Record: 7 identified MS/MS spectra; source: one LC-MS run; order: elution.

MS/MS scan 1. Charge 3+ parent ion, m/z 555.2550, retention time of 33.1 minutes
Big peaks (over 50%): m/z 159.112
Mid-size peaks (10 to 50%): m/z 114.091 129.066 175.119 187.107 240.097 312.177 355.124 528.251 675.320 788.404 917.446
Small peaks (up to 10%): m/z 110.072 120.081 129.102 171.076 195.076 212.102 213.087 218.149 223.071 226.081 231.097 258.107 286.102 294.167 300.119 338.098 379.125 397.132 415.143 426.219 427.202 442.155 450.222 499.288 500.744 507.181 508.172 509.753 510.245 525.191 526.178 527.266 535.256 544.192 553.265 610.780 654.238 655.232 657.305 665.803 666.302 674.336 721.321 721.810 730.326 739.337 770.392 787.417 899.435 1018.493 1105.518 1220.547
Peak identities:
| m/z | ion |
|---|---|
| 175.119 | y(1) +R |
| 312.177 | y(2) +H |
| 427.202 | y(3) +N[+0.9840] |
| 528.251 | y(4) +T |
| 675.320 | y(5) +F |
| 788.404 | y(6) +L |
| 917.446 | y(7) +E |
| 1018.493 | y(8) +T |
| 509.753 | y(8)²⁺ |
| 1105.518 | y(9) +S |
| 553.265 | y(9)²⁺ |
| 1220.547 | y(10) +D |
| 610.780 | y(10)²⁺ |
| 187.107 | b(2) +SV |
| 294.167 | y(2)-H2O |
| 510.245 | y(4)-H2O |
| 657.305 | y(5)-H2O |
| 770.392 | y(6)-H2O |
| 899.435 | y(7)-H2O |
| 450.222 | y(7)-H2O²⁺ |
| 500.744 | y(8)-H2O²⁺ |
| 665.803 | y(11)-H2O²⁺ |
| 666.302 | y(11)-NH3²⁺ |
| 730.326 | y(12)-H2O²⁺ |
| 159.112 | a(2) |
| 213.087 | int. TE-H2O |
| 231.097 | int. TE |
| 240.097 | int. EQ-H2O |
| 258.107 | int. EQ |
| 110.072 | immonium H |
| 120.081 | immonium F |
Plausible peptides:
- SVEQDSTELFTN[+0.9840]HR | confident, 99%
Modified residues: deamidation on N12; Calculated monoisotopic mass: 1662.7485 Da; Observed mass: 1662.743 Da

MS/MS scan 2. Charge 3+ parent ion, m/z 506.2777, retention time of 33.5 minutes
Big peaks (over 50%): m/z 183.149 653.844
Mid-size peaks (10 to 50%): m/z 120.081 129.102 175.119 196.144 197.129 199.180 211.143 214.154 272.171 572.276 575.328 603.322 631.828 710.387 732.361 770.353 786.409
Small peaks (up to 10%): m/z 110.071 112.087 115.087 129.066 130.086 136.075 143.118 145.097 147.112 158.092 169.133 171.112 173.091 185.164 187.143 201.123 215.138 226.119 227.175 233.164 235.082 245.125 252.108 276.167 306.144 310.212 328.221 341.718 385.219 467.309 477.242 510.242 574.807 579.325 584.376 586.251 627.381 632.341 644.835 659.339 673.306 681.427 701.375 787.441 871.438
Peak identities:
| m/z | ion |
|---|---|
| 175.119 | y(1) +R |
| 732.361 | y(7) |
| 574.807 | y(10)²⁺ +FLR |
| 603.322 | y(11)²⁺ +G |
| 653.844 | y(12)²⁺ +T |
| 710.387 | y(13)²⁺ +I |
| 211.143 | b(2) +PI |
| 158.092 | y(1)-NH3 |
| 871.438 | y(8)-NH3 |
| 644.835 | y(12)-H2O²⁺ |
| 701.375 | y(13)-H2O²⁺ |
| 183.149 | a(2) |
| 187.143 | int. IT-CO |
| 197.129 | int. IT-H2O |
| 215.138 | int. IT |
| 306.144 | int. TGF |
| 112.087 | immonium R-NH3 |
| 120.081 | immonium F |
Plausible peptides:
- PITGFLRPSTQSGR | probable, 90%
Modified residues: none; Calculated monoisotopic mass: 1515.8158 Da; Observed mass: 1515.811 Da

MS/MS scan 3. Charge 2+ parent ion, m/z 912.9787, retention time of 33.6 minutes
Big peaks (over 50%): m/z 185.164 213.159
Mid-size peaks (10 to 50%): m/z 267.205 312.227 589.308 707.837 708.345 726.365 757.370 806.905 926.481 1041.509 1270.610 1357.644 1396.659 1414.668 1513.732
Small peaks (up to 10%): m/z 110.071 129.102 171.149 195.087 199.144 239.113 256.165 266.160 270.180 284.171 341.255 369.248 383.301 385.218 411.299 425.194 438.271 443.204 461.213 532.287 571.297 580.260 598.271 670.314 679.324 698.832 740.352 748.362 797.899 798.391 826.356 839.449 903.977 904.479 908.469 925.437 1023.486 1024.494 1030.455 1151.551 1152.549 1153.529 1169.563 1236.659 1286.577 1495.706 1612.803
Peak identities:
| m/z | ion |
|---|---|
| 284.171 | y(2) +HK |
| 385.218 | y(3) +T |
| 532.287 | y(4) +F |
| 589.308 | y(5) +G |
| 726.365 | y(6) +H |
| 839.449 | y(7) +L |
| 926.481 | y(8) +S |
| 1041.509 | y(9) +D |
| 1169.563 | y(10) +Q |
| 1270.610 | y(11) +T |
| 1357.644 | y(12) +S |
| 679.324 | y(12)²⁺ |
| 1414.668 | y(13) +G |
| 707.837 | y(13)²⁺ |
| 1513.732 | y(14) +V |
| 757.370 | y(14)²⁺ |
| 1612.803 | y(15) +V |
| 806.905 | y(15)²⁺ |
| 213.159 | b(2) +VL |
| 312.227 | b(3) +V |
| 411.299 | b(4) +V |
| 1236.659 | b(12) |
| 129.102 | y(1)-H2O |
| 266.160 | y(2)-H2O |
| 571.297 | y(5)-H2O |
| 908.469 | y(8)-H2O |
| 1151.551 | y(10)-H2O |
| 1152.549 | y(10)-NH3 |
| 1396.659 | y(13)-H2O |
| 698.832 | y(13)-H2O²⁺ |
| 748.362 | y(14)-H2O²⁺ |
| 797.899 | y(15)-H2O²⁺ |
| 798.391 | y(15)-NH3²⁺ |
| 185.164 | a(2) |
| 383.301 | a(4) |
| 903.977 | prec-H2O²⁺ |
| 171.149 | int. VV-CO |
| 195.087 | int. HG |
| 199.144 | int. VV |
| 239.113 | int. TH |
| 256.165 | int. VVG |
| 369.248 | int. LVVG |
| 443.204 | int. HGFT |
| 110.071 | immonium H |
| 904.479 | prec-H2O²⁺ M+1 |
Plausible peptides:
- VLVVGSTQDSLHGFTHK | confident, 99%
Modified residues: none; Calculated monoisotopic mass: 1823.9530 Da; Observed mass: 1823.943 Da

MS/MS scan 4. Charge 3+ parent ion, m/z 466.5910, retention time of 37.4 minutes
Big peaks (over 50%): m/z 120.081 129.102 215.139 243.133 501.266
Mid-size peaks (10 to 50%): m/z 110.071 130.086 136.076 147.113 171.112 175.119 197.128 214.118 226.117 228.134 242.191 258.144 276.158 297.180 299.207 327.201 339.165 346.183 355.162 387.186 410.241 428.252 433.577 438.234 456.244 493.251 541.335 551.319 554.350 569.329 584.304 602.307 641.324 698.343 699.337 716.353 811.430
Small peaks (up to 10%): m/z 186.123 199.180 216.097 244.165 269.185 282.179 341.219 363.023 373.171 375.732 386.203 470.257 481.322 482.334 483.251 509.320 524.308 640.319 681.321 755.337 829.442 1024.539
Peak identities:
| m/z | ion |
|---|---|
| 147.113 | y(1) +K |
| 276.158 | y(2) +E |
| 501.266 | y(4) +PQ |
| 602.307 | y(5) +T |
| 716.353 | y(6) +N |
| 829.442 | y(7) +I |
| 243.133 | b(2) +LE |
| 470.257 | b(5) +LGG |
| 569.329 | b(6) +V |
| 129.102 | y(1)-H2O |
| 130.086 | y(1)-NH3 |
| 258.144 | y(2)-H2O |
| 386.203 | y(3)-H2O |
| 387.186 | y(3)-NH3 |
| 483.251 | y(4)-H2O |
| 584.304 | y(5)-H2O |
| 698.343 | y(6)-H2O |
| 699.337 | y(6)-NH3 |
| 811.430 | y(7)-H2O |
| 456.244 | y(8)-NH3²⁺ |
| 1024.539 | y(10)-H2O |
| 551.319 | b(6)-H2O |
| 215.139 | a(2) |
| 541.335 | a(6) |
| 171.112 | int. LG |
| 214.118 | int. GGV |
| 216.097 | int. NT |
| 226.117 | int. PQ |
| 228.134 | int. IN |
| 327.201 | int. VIN |
| 355.162 | int. PQE |
| 428.252 | int. VINT |
Plausible peptides:
- LELGGVINTPQEK | confident, 99%
Modified residues: none; Calculated monoisotopic mass: 1396.7562 Da; Observed mass: 1396.751 Da

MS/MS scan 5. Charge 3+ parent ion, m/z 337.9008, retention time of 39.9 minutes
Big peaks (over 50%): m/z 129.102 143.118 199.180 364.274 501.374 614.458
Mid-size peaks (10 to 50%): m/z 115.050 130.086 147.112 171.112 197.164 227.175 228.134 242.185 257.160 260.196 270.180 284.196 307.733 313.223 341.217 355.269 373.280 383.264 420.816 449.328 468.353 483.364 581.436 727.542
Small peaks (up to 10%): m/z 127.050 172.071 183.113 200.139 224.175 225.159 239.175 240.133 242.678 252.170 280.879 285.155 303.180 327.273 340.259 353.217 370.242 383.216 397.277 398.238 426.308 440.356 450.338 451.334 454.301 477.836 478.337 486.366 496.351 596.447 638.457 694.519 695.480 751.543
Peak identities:
| m/z | ion |
|---|---|
| 147.112 | y(1) +K |
| 260.196 | y(2) +L |
| 373.280 | y(3) +I |
| 501.374 | y(4) +K |
| 614.458 | y(5) +I |
| 307.733 | y(5)²⁺ |
| 727.542 | y(6) +I |
| 364.274 | y(6)²⁺ |
| 420.816 | y(7)²⁺ +L |
| 280.879 | y(7)³⁺ |
| 449.328 | y(8)²⁺ +G |
| 477.836 | y(9)²⁺ +G |
| 115.050 | b(2) +GG |
| 172.071 | b(3) +G |
| 285.155 | b(4) +L |
| 398.238 | b(5) +I |
| 129.102 | y(1)-H2O |
| 130.086 | y(1)-NH3 |
| 242.185 | y(2)-H2O |
| 355.269 | y(3)-H2O |
| 483.364 | y(4)-H2O |
| 242.678 | y(4)-NH3²⁺ |
| 257.160 | a(4) |
| 370.242 | a(5) |
| 143.118 | int. GL-CO |
| 171.112 | int. GL |
| 199.180 | int. LI-CO |
| 227.175 | int. LI |
| 228.134 | int. GGL |
| 284.196 | int. GLI |
| 340.259 | int. LII |
| 341.217 | int. GGLI |
| 397.277 | int. GLII |
| 468.353 | int. LIIK |
| 478.337 | y(9)²⁺ M+1 |
Plausible peptides:
- GGGLIIKILK | confident, 99%
Modified residues: none; Calculated monoisotopic mass: 1010.6852 Da; Observed mass: 1010.681 Da

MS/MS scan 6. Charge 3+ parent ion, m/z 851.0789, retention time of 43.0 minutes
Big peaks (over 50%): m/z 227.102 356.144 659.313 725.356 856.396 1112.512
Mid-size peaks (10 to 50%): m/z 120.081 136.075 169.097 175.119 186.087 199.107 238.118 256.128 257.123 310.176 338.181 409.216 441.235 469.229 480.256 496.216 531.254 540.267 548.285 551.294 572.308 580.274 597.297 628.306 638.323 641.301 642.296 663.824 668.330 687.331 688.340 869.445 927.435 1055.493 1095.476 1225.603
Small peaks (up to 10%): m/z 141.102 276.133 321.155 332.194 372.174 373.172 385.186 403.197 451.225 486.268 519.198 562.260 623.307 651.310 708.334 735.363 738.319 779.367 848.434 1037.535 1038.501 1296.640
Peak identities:
| m/z | ion |
|---|---|
| 175.119 | y(1) +R |
| 338.181 | y(2) +Y |
| 409.216 | y(3) +A |
| 480.256 | y(4) +A |
| 551.294 | y(5) +A |
| 638.323 | y(6) +S |
| 725.356 | y(7) +S |
| 856.396 | y(8) +M |
| 927.435 | y(9) +A |
| 1055.493 | y(10) +Q |
| 1112.512 | y(11) +G |
| 1225.603 | y(12) +L |
| 1296.640 | y(13) +A |
| 169.097 | b(2) +PA |
| 256.128 | b(3) +S |
| 403.197 | b(4) +F |
| 531.254 | b(5) +Q |
| 659.313 | b(6) +Q |
| 869.445 | b(8) +PL |
| 321.155 | y(2)-NH3 |
| 708.334 | y(7)-NH3 |
| 1095.476 | y(11)-NH3 |
| 238.118 | b(3)-H2O |
| 385.186 | b(4)-H2O |
| 641.301 | b(6)-H2O |
| 141.102 | a(2) |
| 186.087 | int. GQ |
| 257.123 | int. QQ |
| 276.133 | int. FQ |
| 597.297 | int. PLGSNQ |
| 120.081 | immonium F |
| 136.075 | immonium Y |
Plausible peptides:
- PASFQQPLGSNQALGQAMSSAAAYR | confident, 99%
Modified residues: none; Calculated monoisotopic mass: 2550.2285 Da; Observed mass: 2550.215 Da

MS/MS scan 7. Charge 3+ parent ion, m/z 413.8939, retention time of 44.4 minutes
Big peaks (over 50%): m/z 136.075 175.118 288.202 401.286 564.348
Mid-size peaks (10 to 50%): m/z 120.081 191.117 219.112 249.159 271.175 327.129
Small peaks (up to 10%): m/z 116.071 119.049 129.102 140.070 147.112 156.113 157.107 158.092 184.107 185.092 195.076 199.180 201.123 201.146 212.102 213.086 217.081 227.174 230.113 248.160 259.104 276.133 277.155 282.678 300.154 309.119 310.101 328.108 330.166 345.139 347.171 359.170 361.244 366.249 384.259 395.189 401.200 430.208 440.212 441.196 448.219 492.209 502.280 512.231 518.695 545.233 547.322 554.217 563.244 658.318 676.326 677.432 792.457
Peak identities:
| m/z | ion |
|---|---|
| 175.118 | y(1) +R |
| 288.202 | y(2) +L |
| 401.286 | y(3) +L |
| 201.146 | y(3)²⁺ |
| 564.348 | y(4) +Y |
| 282.678 | y(4)²⁺ |
| 677.432 | y(5) +L |
| 792.457 | y(6) +D |
| 219.112 | b(2) +AF |
| 347.171 | b(3) +Q |
| 448.219 | b(4) +T |
| 563.244 | b(5) +D |
| 676.326 | b(6) +L |
| 157.107 | y(1)-H2O |
| 158.092 | y(1)-NH3 |
| 271.175 | y(2)-NH3 |
| 384.259 | y(3)-NH3 |
| 547.322 | y(4)-NH3 |
| 502.280 | y(8)-H2O²⁺ |
| 430.208 | b(4)-H2O |
| 545.233 | b(5)-H2O |
| 658.318 | b(6)-H2O |
| 191.117 | a(2) |
| 199.180 | int. LL-CO |
| 212.102 | int. QT-H2O |
| 217.081 | int. TD |
| 227.174 | int. LL |
| 230.113 | int. QT |
| 249.159 | int. LY-CO |
| 276.133 | int. FQ |
| 277.155 | int. LY |
| 327.129 | int. QTD-H2O |
| 330.166 | int. TDL |
| 345.139 | int. QTD |
| 492.209 | int. FQTD |
| 120.081 | immonium F |
| 136.075 | immonium Y |
Plausible peptides:
- AFQTDLYLLR | confident, 99%
Modified residues: none; Calculated monoisotopic mass: 1238.6659 Da; Observed mass: 1238.660 Da

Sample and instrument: Derived from Homo sapiens. Protease for the digest: trypsin. Fragmentation = HCD.